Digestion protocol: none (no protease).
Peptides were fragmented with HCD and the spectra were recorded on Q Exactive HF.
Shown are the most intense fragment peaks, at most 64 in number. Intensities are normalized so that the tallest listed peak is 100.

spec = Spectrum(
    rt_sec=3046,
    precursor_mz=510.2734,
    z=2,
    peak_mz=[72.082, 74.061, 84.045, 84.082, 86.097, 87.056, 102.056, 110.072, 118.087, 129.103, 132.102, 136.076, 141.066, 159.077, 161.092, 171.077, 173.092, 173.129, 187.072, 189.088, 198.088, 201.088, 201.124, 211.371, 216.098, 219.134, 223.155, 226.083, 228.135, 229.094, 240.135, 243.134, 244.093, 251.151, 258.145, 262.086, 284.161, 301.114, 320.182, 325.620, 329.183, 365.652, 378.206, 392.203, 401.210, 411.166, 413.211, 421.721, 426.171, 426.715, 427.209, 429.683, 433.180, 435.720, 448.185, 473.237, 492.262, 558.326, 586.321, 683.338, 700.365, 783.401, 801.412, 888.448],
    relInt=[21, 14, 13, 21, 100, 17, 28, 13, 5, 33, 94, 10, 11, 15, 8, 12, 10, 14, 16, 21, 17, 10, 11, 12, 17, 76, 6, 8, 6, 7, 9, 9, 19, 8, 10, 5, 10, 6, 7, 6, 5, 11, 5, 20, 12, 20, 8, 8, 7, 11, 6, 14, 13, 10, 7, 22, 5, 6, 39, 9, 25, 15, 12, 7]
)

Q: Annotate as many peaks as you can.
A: 132.102 is y(1)+ +L; 219.134 is y(2)+ +S; 320.182 is y(3)+ +T; 258.145 is b(2)+ +KE; 473.237 is b(5)+ +SGA; 586.321 is b(6)+ +I; 700.365 is b(7)+ +N; 801.412 is b(8)+ +T; 401.210 is b(8)++; 888.448 is b(9)+ +S; 201.124 is y(2)-H2O+; 240.135 is b(2)-H2O+; 683.338 is b(7)-NH3+; 783.401 is b(8)-H2O+; 392.203 is b(8)-H2O++; 435.720 is b(9)-H2O++; 558.326 is a(6)+; 161.092 is internal TS-CO; 171.077 is internal TS-H2O; 189.088 is internal TS; 198.088 is internal NT-H2O; 216.098 is internal NT; 228.135 is internal IN; 329.183 is internal INT; 74.061 is T immonium; 84.045 is E-H2O immonium; 84.082 is K-NH3 immonium; 86.097 is L/I immonium; 87.056 is N immonium; 102.056 is E immonium

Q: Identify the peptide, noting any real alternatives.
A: {"KESGAINTSL": 0.99}

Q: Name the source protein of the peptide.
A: Kinesin-like protein KIF22 (KIF22, Q14807), residues 292 to 301.

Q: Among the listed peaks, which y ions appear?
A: y1, y2 and y3.

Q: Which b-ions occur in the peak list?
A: b2, b5, b6, b7, b8 and b9.